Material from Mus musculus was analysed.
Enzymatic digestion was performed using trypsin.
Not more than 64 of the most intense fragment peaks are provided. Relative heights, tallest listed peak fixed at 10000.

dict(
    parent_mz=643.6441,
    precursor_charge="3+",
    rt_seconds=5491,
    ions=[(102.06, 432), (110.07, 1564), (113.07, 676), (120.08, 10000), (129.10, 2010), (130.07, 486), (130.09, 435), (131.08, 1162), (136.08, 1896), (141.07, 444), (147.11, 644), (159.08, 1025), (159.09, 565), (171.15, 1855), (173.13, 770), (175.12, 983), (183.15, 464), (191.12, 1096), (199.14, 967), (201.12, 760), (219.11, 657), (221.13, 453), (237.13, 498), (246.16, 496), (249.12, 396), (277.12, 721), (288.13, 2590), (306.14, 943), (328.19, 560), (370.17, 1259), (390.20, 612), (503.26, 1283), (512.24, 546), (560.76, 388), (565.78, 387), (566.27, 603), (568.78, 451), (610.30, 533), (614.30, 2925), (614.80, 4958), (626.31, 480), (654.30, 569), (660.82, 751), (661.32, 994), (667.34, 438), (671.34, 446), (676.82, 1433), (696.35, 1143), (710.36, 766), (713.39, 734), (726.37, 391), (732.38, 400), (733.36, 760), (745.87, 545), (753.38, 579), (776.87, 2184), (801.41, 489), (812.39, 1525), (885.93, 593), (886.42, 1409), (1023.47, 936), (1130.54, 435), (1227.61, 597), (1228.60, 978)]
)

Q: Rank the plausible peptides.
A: GTFASLSELHC[Carbamidomethyl]DKLHVD (0.99)

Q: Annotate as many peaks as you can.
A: imm(E) (102.06), imm(H) (110.07), imm(F) (120.08), a2 (131.08), b2-H2O (141.07), b2 (159.08), int SL-CO (173.13), int FA-CO (191.12), int SL (201.12), int FA (219.11), int TF-CO (221.13), int HV (237.13), int TF (249.12), b3-H2O (288.13), b3 (306.14), y3 (370.17), y8++ (512.24), y9++ (568.78), y11++ (676.82), y12++ (733.36), y13++ (776.87), y14++ (812.39), y15++ (885.93), y7 (886.42), y8 (1023.47)

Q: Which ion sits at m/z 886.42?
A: That peak, m/z 886.42, is y7: the last 7 residues (CDKLHVD), charge 1+.

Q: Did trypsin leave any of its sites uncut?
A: 1 altogether: after K13.

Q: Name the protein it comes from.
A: Hemoglobin subunit beta-2 (Hbb-b2, P02089), residues 84 to 100 (not unique: other genes encoding it, 5).